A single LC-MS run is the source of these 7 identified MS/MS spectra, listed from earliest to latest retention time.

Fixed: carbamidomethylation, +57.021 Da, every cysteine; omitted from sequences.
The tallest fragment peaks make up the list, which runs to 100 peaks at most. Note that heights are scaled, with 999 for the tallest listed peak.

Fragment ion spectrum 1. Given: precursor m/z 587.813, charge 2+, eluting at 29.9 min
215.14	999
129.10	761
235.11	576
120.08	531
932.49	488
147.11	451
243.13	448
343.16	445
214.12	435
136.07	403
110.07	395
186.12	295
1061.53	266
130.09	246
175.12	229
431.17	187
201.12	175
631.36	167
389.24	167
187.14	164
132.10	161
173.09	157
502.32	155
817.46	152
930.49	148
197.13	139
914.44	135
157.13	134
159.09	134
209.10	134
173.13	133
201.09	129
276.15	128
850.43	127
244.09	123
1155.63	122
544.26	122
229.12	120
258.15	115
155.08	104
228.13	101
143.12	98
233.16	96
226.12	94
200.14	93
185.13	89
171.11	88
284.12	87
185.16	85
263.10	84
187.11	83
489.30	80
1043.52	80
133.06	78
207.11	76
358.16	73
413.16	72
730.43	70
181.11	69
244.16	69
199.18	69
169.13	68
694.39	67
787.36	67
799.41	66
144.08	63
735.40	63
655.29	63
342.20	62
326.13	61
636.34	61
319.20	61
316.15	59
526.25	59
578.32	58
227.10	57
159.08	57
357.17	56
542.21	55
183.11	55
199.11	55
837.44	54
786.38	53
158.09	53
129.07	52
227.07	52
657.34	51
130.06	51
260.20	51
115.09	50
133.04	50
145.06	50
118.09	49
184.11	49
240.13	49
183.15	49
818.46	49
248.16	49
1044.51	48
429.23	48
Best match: IEDSVELLEK - 0.99
Calculated monoisotopic mass: 1173.6129 Da
Peak assignments: 129.10 y1-H2O, 130.09 y1-NH3, 147.11 y1, 215.14 a2, 243.13 b2, 258.15 y2-H2O, 276.15 y2, 316.15 int. SVE, 342.20 int. VEL, 358.16 b3, 389.24 y3, 429.23 int. SVEL, 431.17 int. EDSV, 502.32 y4, 526.25 b5-H2O, 544.26 b5, 631.36 y5, 655.29 b6-H2O, 730.43 y6, 786.38 b7, 817.46 y7, 932.49 y8, 1043.52 y9-H2O, 1044.51 y9-NH3, 1061.53 y9

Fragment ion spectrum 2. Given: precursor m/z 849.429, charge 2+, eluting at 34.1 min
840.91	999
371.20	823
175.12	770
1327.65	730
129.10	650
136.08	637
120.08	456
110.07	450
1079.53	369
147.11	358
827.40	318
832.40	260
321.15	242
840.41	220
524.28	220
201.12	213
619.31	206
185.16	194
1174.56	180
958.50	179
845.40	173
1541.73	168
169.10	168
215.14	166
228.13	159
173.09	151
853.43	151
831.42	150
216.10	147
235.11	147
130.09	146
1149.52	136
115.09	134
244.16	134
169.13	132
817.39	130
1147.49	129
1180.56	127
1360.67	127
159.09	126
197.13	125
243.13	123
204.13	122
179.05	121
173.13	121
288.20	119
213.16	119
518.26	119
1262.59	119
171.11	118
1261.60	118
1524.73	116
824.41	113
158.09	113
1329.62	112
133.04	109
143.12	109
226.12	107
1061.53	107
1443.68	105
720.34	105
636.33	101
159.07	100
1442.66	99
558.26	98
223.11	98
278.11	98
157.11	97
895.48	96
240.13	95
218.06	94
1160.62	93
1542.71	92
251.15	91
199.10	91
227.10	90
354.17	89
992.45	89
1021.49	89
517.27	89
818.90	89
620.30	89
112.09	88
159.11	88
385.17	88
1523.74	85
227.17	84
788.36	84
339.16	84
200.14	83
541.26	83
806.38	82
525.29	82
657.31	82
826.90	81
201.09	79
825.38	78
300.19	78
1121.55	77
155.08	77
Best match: RVDFTPEISESVYR - 0.99
Calculated monoisotopic mass: 1696.8420 Da
Peak assignments: 112.09 imm. R-NH3, 120.08 imm. F, 136.08 imm. Y, 157.11 y1-H2O, 158.09 y1-NH3, 171.11 int. TP-CO, 173.13 int. IS-CO, 175.12 y1, 199.10 int. TP, 201.12 int. IS, 227.10 int. PE, 321.15 y2-NH3, 354.17 b3-NH3, 371.20 b3, 518.26 b4, 524.28 y4, 619.31 b5, 827.40 b7-H2O, 840.41 prec-H2O²⁺, 840.91 prec-NH3²⁺, 845.40 b7, 853.43 y7, 958.50 b8, 1061.53 y9-H2O, 1079.53 y9, 1174.56 b10, 1180.56 y10, 1261.60 b11, 1327.65 y11, 1360.67 b12, 1442.66 y12, 1523.74 b13, 1524.73 y13-NH3, 1541.73 y13

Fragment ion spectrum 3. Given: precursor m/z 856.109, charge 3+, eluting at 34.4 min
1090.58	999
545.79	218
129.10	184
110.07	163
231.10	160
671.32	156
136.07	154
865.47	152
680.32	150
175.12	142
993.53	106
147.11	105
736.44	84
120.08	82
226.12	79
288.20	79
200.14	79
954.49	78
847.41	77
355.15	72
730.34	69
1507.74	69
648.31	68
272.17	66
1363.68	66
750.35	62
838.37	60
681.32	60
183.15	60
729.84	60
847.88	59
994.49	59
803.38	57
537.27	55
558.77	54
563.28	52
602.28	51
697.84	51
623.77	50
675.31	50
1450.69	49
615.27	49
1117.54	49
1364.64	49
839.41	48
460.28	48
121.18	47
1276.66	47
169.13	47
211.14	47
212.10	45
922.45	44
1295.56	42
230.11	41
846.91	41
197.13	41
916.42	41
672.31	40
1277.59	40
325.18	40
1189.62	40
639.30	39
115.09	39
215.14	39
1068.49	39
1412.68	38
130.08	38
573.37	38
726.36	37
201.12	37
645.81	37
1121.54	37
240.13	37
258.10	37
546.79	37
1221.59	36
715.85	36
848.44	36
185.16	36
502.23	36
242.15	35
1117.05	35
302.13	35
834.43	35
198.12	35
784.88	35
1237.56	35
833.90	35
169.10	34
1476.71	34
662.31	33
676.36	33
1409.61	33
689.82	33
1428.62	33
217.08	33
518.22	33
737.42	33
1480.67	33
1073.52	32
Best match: LPNTHLVM(+15.99)HGSSSVPQEYLATIR - 0.99
Calculated monoisotopic mass: 2565.3010 Da
Peak assignments: 110.07 imm. H, 136.07 imm. Y, 175.12 y1, 183.15 a2, 211.14 b2, 288.20 y2, 325.18 b3, 355.15 int. PQE, 460.28 y4, 518.22 int. PQEY, 545.79 y9²⁺, 573.37 y5, 645.81 b12²⁺, 676.36 b6, 680.32 b13-H2O²⁺, 730.34 b14-NH3²⁺, 848.44 y7-NH3, 865.47 y7, 993.53 y8, 1090.58 y9, 1476.71 b14

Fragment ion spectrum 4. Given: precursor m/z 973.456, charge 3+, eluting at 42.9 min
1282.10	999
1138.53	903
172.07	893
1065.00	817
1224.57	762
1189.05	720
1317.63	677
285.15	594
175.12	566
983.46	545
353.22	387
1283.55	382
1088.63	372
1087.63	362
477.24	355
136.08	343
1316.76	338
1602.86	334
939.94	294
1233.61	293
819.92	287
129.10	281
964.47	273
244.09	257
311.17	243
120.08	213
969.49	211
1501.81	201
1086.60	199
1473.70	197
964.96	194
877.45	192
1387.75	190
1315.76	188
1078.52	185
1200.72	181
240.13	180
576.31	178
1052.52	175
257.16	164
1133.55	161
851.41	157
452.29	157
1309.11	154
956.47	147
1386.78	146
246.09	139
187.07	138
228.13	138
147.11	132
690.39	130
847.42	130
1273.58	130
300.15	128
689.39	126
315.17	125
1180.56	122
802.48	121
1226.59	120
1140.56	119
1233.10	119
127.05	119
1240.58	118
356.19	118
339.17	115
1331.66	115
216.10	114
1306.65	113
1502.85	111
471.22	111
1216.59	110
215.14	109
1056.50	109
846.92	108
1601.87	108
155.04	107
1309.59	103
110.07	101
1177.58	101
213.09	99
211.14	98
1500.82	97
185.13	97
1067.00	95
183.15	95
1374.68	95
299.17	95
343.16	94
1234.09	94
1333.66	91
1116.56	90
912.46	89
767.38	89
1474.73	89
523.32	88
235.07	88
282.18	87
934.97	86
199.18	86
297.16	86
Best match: GNLADATFYSGECAINMGSSGSLGNIRR - 0.90
Calculated monoisotopic mass: 2917.3447 Da
Peak assignments: 120.08 imm. F, 136.08 imm. Y, 155.04 b2-NH3, 172.07 b2, 175.12 y1, 185.13 int. LA, 228.13 int. NL, 246.09 int. NM, 257.16 a3, 285.15 b3, 299.17 int. NLA, 300.15 int. LAD, 315.17 int. GSLG, 339.17 b4-NH3, 356.19 b4, 471.22 b5, 846.92 y16²⁺, 847.42 y16²⁺ 13C, 939.94 y18²⁺, 983.46 y19²⁺, 1056.50 y20-NH3²⁺, 1065.00 y20²⁺, 1138.53 y21²⁺, 1180.56 y22-NH3²⁺, 1189.05 y22²⁺, 1224.57 y23²⁺, 1273.58 y24-NH3²⁺, 1282.10 y24²⁺, 1309.11 y25-NH3²⁺, 1317.63 y25²⁺, 1331.66 y13-NH3
Probably co-isolated: DAGVTNADLGQVLLVGGSTR [z=2] - 187.07 b2, 244.09 b3, 576.31 y6, 689.39 y7, 802.48 y8

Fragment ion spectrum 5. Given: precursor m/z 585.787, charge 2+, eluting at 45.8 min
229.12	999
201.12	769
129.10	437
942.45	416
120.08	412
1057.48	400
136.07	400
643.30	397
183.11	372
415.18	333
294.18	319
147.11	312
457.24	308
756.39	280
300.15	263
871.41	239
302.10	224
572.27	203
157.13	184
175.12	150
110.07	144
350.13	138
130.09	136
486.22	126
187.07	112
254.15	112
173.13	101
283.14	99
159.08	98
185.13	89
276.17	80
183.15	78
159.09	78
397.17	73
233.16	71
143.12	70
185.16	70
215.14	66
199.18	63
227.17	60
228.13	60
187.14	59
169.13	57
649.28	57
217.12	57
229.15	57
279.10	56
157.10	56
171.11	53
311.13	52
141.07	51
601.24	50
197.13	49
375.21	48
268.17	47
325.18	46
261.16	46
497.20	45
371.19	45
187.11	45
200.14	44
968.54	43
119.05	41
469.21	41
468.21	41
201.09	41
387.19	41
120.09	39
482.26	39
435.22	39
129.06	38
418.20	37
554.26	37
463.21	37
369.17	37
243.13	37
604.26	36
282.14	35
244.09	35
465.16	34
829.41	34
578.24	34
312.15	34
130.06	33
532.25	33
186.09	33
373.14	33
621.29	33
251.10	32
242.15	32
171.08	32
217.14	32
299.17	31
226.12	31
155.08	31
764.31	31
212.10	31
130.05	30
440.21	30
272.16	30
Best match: LDADIADYFK - 0.99
Calculated monoisotopic mass: 1169.5605 Da
Peak assignments: 120.08 imm. F, 129.10 y1-H2O, 130.09 y1-NH3, 136.07 imm. Y, 147.11 y1, 157.13 int. IA-CO, 159.08 int. DA-CO, 185.13 int. IA, 187.07 int. DA, 201.12 a2, 229.12 b2, 251.10 int. DY-CO, 272.16 a3, 276.17 y2-H2O, 279.10 int. DY, 282.14 b3-H2O, 283.14 int. YF-CO, 294.18 y2, 300.15 b3, 302.10 int. DAD, 311.13 int. YF, 350.13 int. ADY, 371.19 int. ADIA, 387.19 a4, 397.17 b4-H2O, 415.18 b4, 440.21 y3-NH3, 457.24 y3, 463.21 y8-NH3²⁺, 497.20 int. ADYF, 554.26 y4-H2O, 572.27 y4, 643.30 y5, 756.39 y6, 871.41 y7, 942.45 y8, 1057.48 y9

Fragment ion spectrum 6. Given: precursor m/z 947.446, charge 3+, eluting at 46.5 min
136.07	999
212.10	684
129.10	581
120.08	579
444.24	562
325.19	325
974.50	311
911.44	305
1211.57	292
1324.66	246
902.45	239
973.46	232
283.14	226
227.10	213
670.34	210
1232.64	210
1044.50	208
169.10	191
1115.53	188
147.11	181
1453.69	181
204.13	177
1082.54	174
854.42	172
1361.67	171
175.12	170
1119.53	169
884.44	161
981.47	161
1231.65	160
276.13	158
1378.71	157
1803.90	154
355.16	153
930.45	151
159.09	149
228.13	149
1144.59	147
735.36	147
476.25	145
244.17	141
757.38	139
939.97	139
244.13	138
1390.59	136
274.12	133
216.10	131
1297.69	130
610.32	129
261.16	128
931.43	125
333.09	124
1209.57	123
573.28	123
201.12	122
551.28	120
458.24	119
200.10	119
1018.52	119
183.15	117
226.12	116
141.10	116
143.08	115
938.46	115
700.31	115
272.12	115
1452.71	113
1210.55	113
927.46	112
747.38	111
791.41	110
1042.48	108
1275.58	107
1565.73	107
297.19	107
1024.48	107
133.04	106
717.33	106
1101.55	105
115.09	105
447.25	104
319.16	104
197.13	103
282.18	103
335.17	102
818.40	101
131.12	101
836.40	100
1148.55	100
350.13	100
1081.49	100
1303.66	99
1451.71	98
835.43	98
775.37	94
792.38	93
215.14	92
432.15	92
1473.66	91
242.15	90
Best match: AAGYELGKDITLAM(+15.99)DCAASEFYKDGK - 0.98
Calculated monoisotopic mass: 2839.3044 Da
Peak assignments: 115.09 a2, 120.08 imm. F, 129.10 y1-H2O, 133.04 imm. C(cam), 136.07 imm. Y, 143.08 b2, 147.11 y1, 200.10 b3, 204.13 y2, 319.16 y3, 350.13 int. GYE, 447.25 y4, 551.28 b11-H2O²⁺, 610.32 y5, 757.38 y6, 973.46 y8, 1018.52 b10, 1042.48 b20²⁺, 1044.50 y9, 1081.49 y19-NH3²⁺, 1101.55 b11-H2O, 1115.53 y10, 1232.64 b12, 1275.58 y11, 1303.66 b13, 1390.59 y12, 1565.73 b15

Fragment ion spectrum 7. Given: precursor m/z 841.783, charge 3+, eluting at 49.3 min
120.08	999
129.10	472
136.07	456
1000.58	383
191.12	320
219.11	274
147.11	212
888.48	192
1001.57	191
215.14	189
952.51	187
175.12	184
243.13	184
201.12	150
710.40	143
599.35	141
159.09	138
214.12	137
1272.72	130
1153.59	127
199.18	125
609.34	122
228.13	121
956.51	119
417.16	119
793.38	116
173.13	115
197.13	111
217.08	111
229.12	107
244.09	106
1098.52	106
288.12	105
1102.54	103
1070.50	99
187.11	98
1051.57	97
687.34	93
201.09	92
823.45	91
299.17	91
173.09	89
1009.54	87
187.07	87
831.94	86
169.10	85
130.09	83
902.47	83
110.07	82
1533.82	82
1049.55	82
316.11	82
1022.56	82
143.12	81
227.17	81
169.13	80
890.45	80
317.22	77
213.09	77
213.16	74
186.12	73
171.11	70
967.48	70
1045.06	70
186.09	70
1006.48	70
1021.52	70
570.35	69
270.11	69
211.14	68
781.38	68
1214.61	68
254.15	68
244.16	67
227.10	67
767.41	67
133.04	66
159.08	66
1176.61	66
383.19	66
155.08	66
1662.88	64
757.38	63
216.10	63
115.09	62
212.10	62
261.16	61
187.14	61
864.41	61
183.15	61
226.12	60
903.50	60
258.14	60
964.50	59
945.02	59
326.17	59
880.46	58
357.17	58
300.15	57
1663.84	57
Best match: FATDAEILENFGSKPGYLGPVGIK - 0.90
Calculated monoisotopic mass: 2522.3057 Da
Peak assignments: 120.08 imm. F, 129.10 y1-H2O, 130.09 y1-NH3, 136.07 imm. Y, 147.11 y1, 191.12 a2, 219.11 b2, 254.15 int. GPV, 270.11 int. ATD-H2O, 288.12 int. ATD, 316.11 int. DAE, 317.22 y3, 357.17 int. LEN, 417.16 int. TDAE, 570.35 y6, 599.35 y12-H2O²⁺, 710.40 y14²⁺, 767.41 y15²⁺, 831.94 y16²⁺, 888.48 y17²⁺, 903.50 y9, 945.02 y18²⁺, 1000.58 y10, 1009.54 y19²⁺, 1045.06 y20²⁺, 1272.72 y13, 1533.82 y15, 1662.88 y16

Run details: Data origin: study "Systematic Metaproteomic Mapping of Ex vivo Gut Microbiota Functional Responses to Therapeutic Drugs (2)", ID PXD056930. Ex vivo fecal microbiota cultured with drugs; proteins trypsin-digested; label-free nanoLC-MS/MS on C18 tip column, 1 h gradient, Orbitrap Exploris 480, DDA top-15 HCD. Sample details: organism: human gut metagenome; material: feces (ex vivo cultured gut microbiota). Protease for the digest: trypsin. Fragmentation was carried out by HCD, with Orbitrap Exploris 480 as the instrument.